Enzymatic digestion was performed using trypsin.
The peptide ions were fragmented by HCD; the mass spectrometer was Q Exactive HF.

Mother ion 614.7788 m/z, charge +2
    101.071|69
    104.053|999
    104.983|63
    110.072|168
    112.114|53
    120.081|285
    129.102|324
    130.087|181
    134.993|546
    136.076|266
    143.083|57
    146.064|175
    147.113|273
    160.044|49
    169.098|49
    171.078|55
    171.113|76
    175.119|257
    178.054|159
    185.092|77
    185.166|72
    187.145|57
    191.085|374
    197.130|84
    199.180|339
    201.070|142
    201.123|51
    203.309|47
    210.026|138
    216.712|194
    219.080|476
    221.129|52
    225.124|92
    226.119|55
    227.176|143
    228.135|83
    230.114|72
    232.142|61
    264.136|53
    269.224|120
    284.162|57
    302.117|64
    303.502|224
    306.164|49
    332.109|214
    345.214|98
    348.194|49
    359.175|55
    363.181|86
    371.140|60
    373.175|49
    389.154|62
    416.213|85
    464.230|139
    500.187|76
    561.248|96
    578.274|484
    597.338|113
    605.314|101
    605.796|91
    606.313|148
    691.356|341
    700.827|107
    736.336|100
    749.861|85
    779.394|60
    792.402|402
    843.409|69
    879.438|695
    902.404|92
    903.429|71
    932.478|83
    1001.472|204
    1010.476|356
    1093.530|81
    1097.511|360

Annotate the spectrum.
175.119 = y1 +R | 232.142 = y2 +G | 363.181 = y3 +M | 464.230 = y4 +T | 578.274 = y5 +N | 691.356 = y6 +I | 792.402 = y7 +T | 879.438 = y8 +S | 1010.476 = y9 +M | 1097.511 = y10 +S | 219.080 = b2 +MS | 561.248 = y5-NH3 | 201.070 = b2-H2O | 332.109 = b3-H2O | 191.085 = a2 | 228.135 = internal IN | 416.213 = internal STIN | 104.053 = M immonium

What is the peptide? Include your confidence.
#1 MSMSTINTMGR	high

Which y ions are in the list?
y1, y2, y3, y4, y5, y6, y7, y8, y9 and y10.

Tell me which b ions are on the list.
b2.

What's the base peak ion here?
The ion at m/z 104.053 is M immonium, corresponding to the immonium ion of methionine.